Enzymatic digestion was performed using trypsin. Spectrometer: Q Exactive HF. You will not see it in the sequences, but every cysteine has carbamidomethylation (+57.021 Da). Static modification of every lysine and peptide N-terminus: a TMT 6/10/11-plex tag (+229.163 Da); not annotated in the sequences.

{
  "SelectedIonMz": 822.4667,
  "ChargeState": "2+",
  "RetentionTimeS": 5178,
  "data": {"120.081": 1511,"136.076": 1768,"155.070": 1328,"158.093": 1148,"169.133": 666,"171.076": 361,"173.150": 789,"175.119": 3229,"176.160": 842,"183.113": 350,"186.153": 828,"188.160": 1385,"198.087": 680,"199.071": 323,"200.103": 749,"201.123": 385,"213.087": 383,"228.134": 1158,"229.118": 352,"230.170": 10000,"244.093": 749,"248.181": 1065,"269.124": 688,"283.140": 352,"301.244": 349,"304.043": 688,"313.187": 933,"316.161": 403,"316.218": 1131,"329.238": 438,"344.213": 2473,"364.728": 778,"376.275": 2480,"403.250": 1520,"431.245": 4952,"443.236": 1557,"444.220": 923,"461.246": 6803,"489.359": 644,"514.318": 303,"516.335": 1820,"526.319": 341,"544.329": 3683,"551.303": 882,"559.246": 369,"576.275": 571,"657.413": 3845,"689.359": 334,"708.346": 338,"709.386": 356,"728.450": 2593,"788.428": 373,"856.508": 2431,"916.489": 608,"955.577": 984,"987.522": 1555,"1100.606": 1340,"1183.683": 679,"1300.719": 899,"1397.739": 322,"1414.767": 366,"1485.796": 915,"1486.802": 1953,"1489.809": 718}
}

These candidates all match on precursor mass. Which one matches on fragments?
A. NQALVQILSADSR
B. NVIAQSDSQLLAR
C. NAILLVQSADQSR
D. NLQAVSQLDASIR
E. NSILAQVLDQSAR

E, NSILAQVLDQSAR.

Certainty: firm, 99%
Matched peaks: y1 175.119, y4 461.246, y5 576.275, y6 689.359, y7 788.428, y8 916.489, y9 987.522, y10 1100.606, y12 1300.719, b1 344.213, b2 431.245, b3 544.329, b4 657.413, b5 728.450, b6 856.508, b7 955.577, b9 1183.683, y1-NH3 158.093, y3-NH3 316.161, y4-H2O 443.236, y4-NH3 444.220, y5-NH3 559.246, b3-H2O 526.319, a1 316.218, a2 403.250, a3 516.335, int(SI-H2O) 183.113, int(AQ) 200.103, int(SI) 201.123, int(QV) 228.134, int(LD) 229.118, int(DQ) 244.093, int(LAQ) 313.187, whole tag 230.170